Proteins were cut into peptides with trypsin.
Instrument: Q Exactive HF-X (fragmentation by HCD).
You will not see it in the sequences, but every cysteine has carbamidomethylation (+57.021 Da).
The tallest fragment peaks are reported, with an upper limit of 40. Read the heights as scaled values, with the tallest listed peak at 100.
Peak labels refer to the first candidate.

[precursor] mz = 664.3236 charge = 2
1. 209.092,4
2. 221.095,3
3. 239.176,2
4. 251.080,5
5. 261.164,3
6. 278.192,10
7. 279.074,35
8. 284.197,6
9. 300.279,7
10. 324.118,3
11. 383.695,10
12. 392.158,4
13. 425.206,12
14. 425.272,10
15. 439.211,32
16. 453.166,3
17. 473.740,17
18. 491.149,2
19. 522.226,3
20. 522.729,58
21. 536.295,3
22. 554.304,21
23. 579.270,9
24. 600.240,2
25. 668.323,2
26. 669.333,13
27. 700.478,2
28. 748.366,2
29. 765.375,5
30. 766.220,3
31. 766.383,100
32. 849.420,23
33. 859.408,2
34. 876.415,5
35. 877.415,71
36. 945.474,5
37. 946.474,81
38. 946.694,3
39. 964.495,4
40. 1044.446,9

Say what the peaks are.
278.192 is y_2; 554.304 is y_4; 669.333 is y_5; 766.383 is y_6; 383.695 is y_6^2+; 1044.446 is y_8; 522.729 is y_8^2+; 579.270 is y_9^2+; 284.197 is b_3; 261.164 is y_2-17; 536.295 is y_4-18; 748.366 is y_6-18; 849.420 is y_7-98; 946.474 is y_8-98; 473.740 is y_8-98^2+; 251.080 is internal-PT[+79.9663]-28; 279.074 is internal-PT[+79.9663]; 392.158 is internal-LPT[+79.9663]

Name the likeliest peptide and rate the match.
  GLLPT[+79.9663]PDEFPR[+6.0201]: 99%

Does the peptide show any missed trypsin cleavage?
No missed sites.

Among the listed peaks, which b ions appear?
b3.